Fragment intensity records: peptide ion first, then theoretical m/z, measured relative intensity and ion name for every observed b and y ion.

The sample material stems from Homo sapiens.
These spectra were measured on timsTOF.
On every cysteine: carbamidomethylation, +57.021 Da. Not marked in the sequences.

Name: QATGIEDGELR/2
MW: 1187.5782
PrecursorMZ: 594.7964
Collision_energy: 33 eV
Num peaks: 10
288.20 58 y2
301.15 58 b3
474.27 73 y4
589.29 11 y5
600.30 52 b6
718.34 89 y6
831.42 42 y7
888.44 46 y8
989.49 100 y9
1060.53 35 y10

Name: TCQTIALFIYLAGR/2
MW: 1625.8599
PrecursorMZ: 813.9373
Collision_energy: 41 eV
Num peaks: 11
303.18 100 y3
416.26 71 y4
491.19 61 b4
579.32 81 y5
675.31 40 b6
692.41 26 y6
839.48 48 y7
952.56 22 y8
1023.60 74 y9
1136.68 98 y10
1237.73 75 y11

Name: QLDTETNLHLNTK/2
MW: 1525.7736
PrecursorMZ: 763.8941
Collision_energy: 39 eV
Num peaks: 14
248.16 65 y2
357.18 76 b3
362.20 79 y3
458.22 50 b4
475.29 100 y4
612.35 45 y5
725.43 83 y6
839.47 41 y7
915.44 65 b8
940.52 97 y8
1069.56 77 y9
1170.61 98 y10
1285.64 47 y11
1398.72 28 y12

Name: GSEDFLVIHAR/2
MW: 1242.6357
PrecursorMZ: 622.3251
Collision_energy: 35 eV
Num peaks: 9
383.21 55 y3
389.13 16 b4
496.30 100 y4
536.20 49 b5
595.37 66 y5
708.45 81 y6
855.52 58 y7
861.44 19 b8
970.55 39 y8

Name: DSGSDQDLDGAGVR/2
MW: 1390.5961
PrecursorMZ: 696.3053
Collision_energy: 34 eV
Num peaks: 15
274.19 72 y2
331.21 100 y3
347.12 84 b4
402.25 82 y4
459.27 76 y5
574.29 58 y6
590.21 46 b6
687.38 65 y7
705.23 54 b7
802.41 93 y8
818.32 12 b8
930.46 38 y9
1045.49 44 y10
1132.52 35 y11
1189.54 66 y12

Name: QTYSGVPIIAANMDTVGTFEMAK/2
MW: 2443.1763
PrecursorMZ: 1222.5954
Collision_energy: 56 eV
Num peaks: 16
230.11 62 b2
349.19 68 y3
393.18 41 b3
537.23 67 b5
625.30 24 y5
636.30 100 b6
726.35 32 y6
783.37 37 y7
846.44 37 b8
882.44 42 y8
983.49 25 y9
1098.51 10 y10
1101.59 42 b11
1229.55 43 y11
1343.60 23 y12
1414.63 43 y13

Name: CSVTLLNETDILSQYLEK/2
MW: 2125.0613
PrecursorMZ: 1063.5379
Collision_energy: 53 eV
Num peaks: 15
347.14 44 b3
389.24 87 y3
448.19 100 b4
552.30 38 y4
561.27 8 b5
680.36 47 y5
767.39 71 y6
880.48 48 y7
917.44 31 b8
993.56 45 y8
1108.59 68 y9
1133.51 21 b10
1209.64 10 y10
1338.68 40 y11
1452.72 19 y12

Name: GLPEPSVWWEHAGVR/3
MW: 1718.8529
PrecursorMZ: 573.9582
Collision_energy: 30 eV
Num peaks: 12
402.25 100 y4
539.30 20 y5
570.29 44 y9++
581.29 47 b6
613.81 8 y10++
662.33 66 y11++
668.35 53 y6
726.85 27 y12++
775.38 73 y13++
854.43 19 y7
1040.51 20 y8
1226.61 20 y10

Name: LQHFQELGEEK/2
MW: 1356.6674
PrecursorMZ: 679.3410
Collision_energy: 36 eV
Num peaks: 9
276.16 28 y2
526.28 39 b4
575.30 22 y5
704.35 30 y6
783.38 72 b6
832.40 100 y7
953.48 30 b8
979.47 69 y8
1116.53 46 y9